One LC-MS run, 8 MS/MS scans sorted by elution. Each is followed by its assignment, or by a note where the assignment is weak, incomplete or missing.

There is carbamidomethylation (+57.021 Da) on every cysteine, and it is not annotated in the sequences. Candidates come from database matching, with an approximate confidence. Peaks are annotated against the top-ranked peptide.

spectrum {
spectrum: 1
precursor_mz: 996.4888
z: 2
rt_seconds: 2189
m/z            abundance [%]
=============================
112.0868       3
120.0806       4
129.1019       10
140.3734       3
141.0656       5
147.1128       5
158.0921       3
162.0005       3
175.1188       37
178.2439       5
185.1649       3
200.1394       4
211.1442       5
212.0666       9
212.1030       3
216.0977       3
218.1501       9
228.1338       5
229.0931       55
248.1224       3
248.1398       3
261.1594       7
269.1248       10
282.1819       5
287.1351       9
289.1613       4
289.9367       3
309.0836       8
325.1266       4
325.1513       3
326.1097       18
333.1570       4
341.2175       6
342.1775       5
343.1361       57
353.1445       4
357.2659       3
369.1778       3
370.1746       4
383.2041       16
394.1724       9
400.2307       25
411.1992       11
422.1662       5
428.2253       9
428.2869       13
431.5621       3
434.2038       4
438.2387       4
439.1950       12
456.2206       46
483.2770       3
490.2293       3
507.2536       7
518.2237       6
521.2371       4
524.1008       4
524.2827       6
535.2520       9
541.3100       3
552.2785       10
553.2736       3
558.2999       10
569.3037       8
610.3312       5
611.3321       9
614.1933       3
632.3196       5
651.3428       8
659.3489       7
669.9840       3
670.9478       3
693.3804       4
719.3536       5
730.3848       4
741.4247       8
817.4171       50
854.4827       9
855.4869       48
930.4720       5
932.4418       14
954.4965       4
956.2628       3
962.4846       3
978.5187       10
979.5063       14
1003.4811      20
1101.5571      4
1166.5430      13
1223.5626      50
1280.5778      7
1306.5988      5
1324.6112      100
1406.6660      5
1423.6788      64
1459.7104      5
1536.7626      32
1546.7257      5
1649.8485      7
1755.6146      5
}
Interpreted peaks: [(175.1188, "y1"), (400.2307, "y3"), (558.2999, "y5"), (659.3489, "y6"), (730.3848, "y7"), (817.4171, "y8"), (932.4418, "y9"), (1003.4811, "y10"), (1166.5430, "y11"), (1223.5626, "y12"), (1324.6112, "y13"), (1423.6788, "y14"), (1536.7626, "y15"), (1649.8485, "y16"), (229.0931, "b2"), (343.1361, "b3"), (456.2206, "b4"), (569.3037, "b5"), (158.0921, "y1-17"), (383.2041, "y3-17"), (1306.5988, "y13-18"), (1406.6660, "y14-17"), (930.4720, "y18-18^2+"), (212.0666, "b2-17"), (325.1266, "b3-18"), (326.1097, "b3-17"), (439.1950, "b4-17"), (552.2785, "b5-17"), (651.3428, "b6-17"), (428.2253, "a4"), (541.3100, "a5"), (200.1394, "int(NL-28)"), (228.1338, "int(NL)"), (341.2175, "int(NLL)"), (342.1775, "int(NNL)"), (112.0868, "Imm-R-17")]
Shortlist:
* NNNLLVTGYADSATGTPQR - 99%
Formula: C83H134N26O31
Precursor mass error: -3.9 ppm
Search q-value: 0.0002

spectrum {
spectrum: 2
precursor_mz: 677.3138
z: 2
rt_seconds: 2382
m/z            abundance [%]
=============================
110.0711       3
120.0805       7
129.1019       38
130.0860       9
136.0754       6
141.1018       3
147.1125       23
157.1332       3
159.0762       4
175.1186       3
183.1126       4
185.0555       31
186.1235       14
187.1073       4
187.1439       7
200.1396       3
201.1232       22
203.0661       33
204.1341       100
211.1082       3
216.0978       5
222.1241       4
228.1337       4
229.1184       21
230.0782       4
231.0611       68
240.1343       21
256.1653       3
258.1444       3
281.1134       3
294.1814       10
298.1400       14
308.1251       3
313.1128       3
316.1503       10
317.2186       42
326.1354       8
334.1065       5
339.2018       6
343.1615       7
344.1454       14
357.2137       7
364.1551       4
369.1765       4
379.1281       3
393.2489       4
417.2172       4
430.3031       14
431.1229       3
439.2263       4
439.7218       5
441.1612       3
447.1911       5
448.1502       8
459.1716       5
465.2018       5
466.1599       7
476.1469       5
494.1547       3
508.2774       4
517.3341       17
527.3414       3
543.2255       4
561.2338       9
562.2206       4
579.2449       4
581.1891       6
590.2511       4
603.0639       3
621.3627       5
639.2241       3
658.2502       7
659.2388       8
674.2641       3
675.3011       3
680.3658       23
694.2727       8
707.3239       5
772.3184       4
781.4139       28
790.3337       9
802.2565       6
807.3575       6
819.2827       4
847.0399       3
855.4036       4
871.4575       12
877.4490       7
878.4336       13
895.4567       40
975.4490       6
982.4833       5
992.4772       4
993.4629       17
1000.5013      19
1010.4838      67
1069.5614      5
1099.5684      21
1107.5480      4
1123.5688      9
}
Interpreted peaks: [(147.1125, "y1"), (204.1341, "y2"), (317.2186, "y3"), (430.3031, "y4"), (517.3341, "y5"), (680.3658, "y6"), (781.4139, "y7"), (895.4567, "y8"), (1010.4838, "y9"), (1123.5688, "y10"), (231.0611, "b2"), (344.1454, "b3"), (459.1716, "b4"), (674.2641, "b6"), (129.1019, "y1-18"), (130.0860, "y1-17"), (186.1235, "y2-18"), (187.1073, "y2-17"), (877.4490, "y8-18"), (878.4336, "y8-17"), (439.2263, "y8-18^2+"), (439.7218, "y8-17^2+"), (992.4772, "y9-18"), (993.4629, "y9-17"), (326.1354, "b3-18"), (441.1612, "b4-18"), (819.2827, "b7-18"), (203.0661, "a2"), (316.1503, "a3"), (183.1126, "int(SL-18)"), (201.1232, "int(SL)"), (216.0978, "int(NT)"), (229.1184, "int(DL)"), (230.0782, "int(DN)"), (343.1615, "int(LDN)"), (364.1551, "int(M(+31.99)SL)"), (379.1281, "int(NTM(+31.99))"), (465.2018, "int(TM(+31.99)SL)"), (466.1599, "int(NTM(+31.99)S)"), (494.1547, "int(DNTM(+31.99))")]
Shortlist:
* DDLDNTM(+31.99)SLLGK - 90%
Formula: C54H92N14O24S
Precursor mass error: +0.1 ppm
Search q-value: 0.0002

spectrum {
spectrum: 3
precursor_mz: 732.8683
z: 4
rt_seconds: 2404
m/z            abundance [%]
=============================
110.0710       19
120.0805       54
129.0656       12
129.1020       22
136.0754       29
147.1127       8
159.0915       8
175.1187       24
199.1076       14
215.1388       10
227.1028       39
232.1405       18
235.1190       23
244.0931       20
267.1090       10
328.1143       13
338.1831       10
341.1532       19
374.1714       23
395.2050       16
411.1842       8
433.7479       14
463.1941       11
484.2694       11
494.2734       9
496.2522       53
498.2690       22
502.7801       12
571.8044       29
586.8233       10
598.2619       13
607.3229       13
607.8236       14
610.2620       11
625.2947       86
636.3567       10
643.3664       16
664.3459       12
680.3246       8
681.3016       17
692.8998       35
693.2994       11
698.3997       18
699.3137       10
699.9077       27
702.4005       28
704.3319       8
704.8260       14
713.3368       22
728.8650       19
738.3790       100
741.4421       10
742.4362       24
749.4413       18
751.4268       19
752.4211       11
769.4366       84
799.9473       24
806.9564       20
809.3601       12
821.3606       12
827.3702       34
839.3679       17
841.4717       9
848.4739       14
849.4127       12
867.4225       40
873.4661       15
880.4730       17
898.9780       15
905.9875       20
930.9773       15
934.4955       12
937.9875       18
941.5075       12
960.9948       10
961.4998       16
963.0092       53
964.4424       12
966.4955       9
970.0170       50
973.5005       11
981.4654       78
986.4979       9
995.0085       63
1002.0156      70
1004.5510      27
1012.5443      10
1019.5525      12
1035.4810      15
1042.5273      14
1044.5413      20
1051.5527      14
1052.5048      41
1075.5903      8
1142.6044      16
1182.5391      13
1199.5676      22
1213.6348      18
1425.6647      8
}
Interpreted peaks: none
Shortlist: not identified

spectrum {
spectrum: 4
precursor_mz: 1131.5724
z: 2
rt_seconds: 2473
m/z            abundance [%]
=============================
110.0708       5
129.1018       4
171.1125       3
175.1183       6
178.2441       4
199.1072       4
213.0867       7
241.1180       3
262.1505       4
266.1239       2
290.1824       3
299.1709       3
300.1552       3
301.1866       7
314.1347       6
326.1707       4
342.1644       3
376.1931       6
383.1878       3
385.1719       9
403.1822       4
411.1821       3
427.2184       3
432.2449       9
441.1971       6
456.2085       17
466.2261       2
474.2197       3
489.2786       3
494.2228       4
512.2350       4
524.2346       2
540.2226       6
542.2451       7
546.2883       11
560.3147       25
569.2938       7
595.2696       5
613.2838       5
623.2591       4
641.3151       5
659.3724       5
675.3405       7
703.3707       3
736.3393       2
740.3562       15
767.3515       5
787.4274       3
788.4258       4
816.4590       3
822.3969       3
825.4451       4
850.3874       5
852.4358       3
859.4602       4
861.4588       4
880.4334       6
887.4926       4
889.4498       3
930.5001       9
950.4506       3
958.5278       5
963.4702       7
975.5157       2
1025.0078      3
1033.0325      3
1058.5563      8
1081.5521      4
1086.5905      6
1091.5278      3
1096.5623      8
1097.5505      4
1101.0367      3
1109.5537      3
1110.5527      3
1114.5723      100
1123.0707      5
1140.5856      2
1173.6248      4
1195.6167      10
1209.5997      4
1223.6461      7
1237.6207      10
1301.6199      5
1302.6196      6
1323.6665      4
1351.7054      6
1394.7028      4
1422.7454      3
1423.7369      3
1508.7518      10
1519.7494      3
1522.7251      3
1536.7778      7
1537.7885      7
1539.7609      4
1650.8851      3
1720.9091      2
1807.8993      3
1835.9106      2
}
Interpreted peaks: none
Shortlist: not identified

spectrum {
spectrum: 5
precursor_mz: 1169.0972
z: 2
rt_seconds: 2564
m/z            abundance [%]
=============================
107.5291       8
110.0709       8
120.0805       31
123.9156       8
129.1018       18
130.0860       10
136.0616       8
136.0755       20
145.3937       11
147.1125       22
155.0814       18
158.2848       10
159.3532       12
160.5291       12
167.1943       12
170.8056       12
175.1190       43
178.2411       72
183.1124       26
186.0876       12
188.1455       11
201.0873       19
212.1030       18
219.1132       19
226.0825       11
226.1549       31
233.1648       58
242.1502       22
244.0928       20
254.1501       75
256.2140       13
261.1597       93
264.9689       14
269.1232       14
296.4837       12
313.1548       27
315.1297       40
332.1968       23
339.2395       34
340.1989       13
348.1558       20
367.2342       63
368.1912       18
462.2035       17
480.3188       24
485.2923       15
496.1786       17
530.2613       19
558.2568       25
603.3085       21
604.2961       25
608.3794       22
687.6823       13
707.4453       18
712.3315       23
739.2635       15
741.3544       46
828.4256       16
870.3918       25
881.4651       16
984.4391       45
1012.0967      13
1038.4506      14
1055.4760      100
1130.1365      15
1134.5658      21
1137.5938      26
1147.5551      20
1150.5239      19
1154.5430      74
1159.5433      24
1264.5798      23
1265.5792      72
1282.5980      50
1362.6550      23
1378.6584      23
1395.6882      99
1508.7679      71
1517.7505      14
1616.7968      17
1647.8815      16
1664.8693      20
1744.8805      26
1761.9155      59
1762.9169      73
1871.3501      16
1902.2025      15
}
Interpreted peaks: [(147.1125, "y1"), (604.2961, "y5"), (741.3544, "y6"), (870.3918, "y7"), (984.4391, "y8"), (1055.4760, "y9"), (1154.5430, "y10"), (1282.5980, "y11"), (1395.6882, "y12"), (1508.7679, "y13"), (1664.8693, "y15"), (1761.9155, "y16"), (881.4651, "y16^2+"), (261.1597, "b2"), (332.1968, "b3"), (828.4256, "b8"), (129.1018, "y1-18"), (130.0860, "y1-17"), (1038.4506, "y9-17"), (1264.5798, "y11-18"), (1265.5792, "y11-17"), (1378.6584, "y12-17"), (1744.8805, "y16-17"), (558.2568, "b5-17"), (712.3315, "b7-17"), (233.1648, "a2"), (155.0814, "int(PG)"), (186.0876, "int(AN)"), (201.0873, "int(AE)"), (212.1030, "int(NP)"), (219.1132, "int(FA)"), (226.0825, "int(EN-18)"), (242.1502, "int(IQ)"), (244.0928, "int(EN)"), (254.1501, "int(PGV)"), (269.1232, "int(NPG)"), (315.1297, "int(AEN)"), (348.1558, "int(FAE)"), (367.2342, "int(PGVI)"), (368.1912, "int(NPGV)"), (480.3188, "int(PGVII)"), (496.1786, "int(EHND)"), (608.3794, "int(PGVIIQ)"), (110.0709, "Imm-H"), (120.0805, "Imm-F"), (1762.9169, "y16 iso1")]
Shortlist:
* LFAENPGVIIQVANEHNDEVK as its M+1 isotope - 99%
Formula: C103H162N28O34
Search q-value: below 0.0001
Organism: Prevotella intermedia

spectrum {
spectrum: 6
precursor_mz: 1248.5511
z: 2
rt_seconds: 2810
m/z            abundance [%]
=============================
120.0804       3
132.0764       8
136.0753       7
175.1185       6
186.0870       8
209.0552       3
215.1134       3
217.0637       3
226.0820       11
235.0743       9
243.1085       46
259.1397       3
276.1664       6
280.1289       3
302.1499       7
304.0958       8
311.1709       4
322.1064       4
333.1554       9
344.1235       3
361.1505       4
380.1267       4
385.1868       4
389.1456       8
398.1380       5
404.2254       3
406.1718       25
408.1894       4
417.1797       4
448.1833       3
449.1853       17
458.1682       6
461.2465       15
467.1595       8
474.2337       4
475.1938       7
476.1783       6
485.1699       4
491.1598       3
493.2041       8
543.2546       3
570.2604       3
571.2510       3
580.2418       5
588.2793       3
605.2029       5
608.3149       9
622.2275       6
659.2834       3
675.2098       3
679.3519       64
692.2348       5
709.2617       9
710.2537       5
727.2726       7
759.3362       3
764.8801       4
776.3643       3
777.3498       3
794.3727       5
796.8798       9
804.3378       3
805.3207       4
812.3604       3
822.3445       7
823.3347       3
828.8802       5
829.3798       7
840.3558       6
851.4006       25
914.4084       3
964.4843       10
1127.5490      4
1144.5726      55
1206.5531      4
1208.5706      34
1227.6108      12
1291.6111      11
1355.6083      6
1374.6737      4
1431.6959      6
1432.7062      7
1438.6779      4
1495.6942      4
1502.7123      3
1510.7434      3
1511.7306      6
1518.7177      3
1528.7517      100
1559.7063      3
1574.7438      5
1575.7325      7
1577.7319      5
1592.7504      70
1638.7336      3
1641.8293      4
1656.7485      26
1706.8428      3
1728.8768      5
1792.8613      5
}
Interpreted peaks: [(175.1185, "y1"), (276.1664, "y2"), (404.2254, "y3"), (461.2465, "y4"), (608.3149, "y5"), (679.3519, "y6"), (794.3727, "y7"), (851.4006, "y8"), (964.4843, "y9"), (1355.6083, "y12"), (1559.7063, "y14"), (1656.7485, "y15"), (828.8802, "y15^2+"), (243.1085, "b2"), (406.1718, "b3"), (493.2041, "b4"), (727.2726, "b6"), (840.3558, "b7"), (259.1397, "y2-17"), (776.3643, "y7-18"), (777.3498, "y7-17"), (1206.5531, "y11-18"), (1638.7336, "y15-18"), (226.0820, "b2-17"), (389.1456, "b3-17"), (475.1938, "b4-18"), (476.1783, "b4-17"), (622.2275, "b5-18"), (709.2617, "b6-18"), (822.3445, "b7-18"), (823.3347, "b7-17"), (215.1134, "a2"), (812.3604, "a7"), (302.1499, "int(PGF)"), (304.0958, "int(SM(+15.99)S-18)"), (322.1064, "int(SM(+15.99)S)"), (333.1554, "int(FGQ)"), (380.1267, "int(YSM(+15.99)-18)"), (398.1380, "int(YSM(+15.99))"), (485.1699, "int(YSM(+15.99)S)"), (120.0804, "Imm-F"), (136.0753, "Imm-Y"), (829.3798, "y15^2+ iso1")]
Shortlist:
* NQYSM(+15.99)SLPGFMPM(+31.99)IGDAFGQTR - 75%
* NQYSM(+15.99)SLPGFM(+31.99)PMIGDAFGQTR - 15%
The peaks do not settle the modification site.

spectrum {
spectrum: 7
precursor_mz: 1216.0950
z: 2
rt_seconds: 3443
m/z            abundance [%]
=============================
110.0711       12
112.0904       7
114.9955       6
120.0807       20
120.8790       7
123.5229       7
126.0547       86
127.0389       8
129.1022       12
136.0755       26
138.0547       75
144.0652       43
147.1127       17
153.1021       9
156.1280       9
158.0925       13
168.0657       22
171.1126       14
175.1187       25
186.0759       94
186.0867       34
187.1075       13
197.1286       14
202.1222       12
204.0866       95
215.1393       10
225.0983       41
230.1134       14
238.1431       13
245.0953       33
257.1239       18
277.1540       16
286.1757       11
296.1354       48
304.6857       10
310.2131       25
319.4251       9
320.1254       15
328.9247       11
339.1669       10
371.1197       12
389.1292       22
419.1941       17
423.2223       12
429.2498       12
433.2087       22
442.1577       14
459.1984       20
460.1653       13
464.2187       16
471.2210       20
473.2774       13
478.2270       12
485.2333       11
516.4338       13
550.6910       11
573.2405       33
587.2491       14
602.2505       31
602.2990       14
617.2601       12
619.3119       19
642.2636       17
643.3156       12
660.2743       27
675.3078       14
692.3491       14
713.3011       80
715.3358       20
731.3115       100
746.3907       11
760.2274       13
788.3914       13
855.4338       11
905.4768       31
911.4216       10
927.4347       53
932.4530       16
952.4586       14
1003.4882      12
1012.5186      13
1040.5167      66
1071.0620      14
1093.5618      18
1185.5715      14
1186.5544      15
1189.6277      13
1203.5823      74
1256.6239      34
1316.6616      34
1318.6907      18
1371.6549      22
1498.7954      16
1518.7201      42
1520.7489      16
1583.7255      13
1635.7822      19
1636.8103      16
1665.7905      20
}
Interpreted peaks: [(175.1187, "y1"), (478.2270, "y4"), (1093.5618, "y10"), (1256.6239, "y11"), (1371.6549, "y12"), (1518.7201, "y13"), (1665.7905, "y14"), (215.1393, "b2"), (286.1757, "b3"), (158.0925, "y1-17"), (905.4768, "y8-17"), (197.1286, "b2-18"), (120.0807, "Imm-F"), (136.0755, "Imm-Y")]
Shortlist:
* LTAKGMYFFDYGNAFLLESSR as its M+1 isotope - 90%
Formula: C113H164N26O32S
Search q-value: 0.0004
Organism: Prevotella intermedia

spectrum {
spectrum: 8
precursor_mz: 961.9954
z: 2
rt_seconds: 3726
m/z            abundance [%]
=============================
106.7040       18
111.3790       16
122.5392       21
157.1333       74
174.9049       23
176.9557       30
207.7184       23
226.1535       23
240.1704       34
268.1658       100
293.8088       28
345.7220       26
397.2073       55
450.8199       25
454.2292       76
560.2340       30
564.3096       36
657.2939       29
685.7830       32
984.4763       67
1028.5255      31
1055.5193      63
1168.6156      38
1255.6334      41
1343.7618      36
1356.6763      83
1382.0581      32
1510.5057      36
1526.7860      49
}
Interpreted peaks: [(564.3096, "y4"), (984.4763, "y8"), (1055.5193, "y9"), (1255.6334, "y11"), (1356.6763, "y12"), (1526.7860, "y14"), (268.1658, "b2"), (397.2073, "b3"), (454.2292, "b4"), (240.1704, "a2")]
Shortlist:
* (+26.02)-IQEGITSLAGYAEIFER - 90%
Precursor mass error: -1.2 ppm
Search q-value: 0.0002

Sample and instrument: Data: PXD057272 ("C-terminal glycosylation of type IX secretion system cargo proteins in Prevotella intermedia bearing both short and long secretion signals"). Organism: Prevotella intermedia ATCC 25611 = DSM 20706. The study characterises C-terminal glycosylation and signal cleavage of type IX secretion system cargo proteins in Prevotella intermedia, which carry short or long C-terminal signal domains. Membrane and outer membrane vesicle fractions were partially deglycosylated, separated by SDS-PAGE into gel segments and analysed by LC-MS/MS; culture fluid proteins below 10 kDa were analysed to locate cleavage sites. Sample details: strain: ATCC 25611; medium: brain-heart infusion and tryptic soy broth with hemin, vitamin K and cysteine; time: 24 h growth. Proteolysis: trypsin. Run on Orbitrap Fusion Lumos.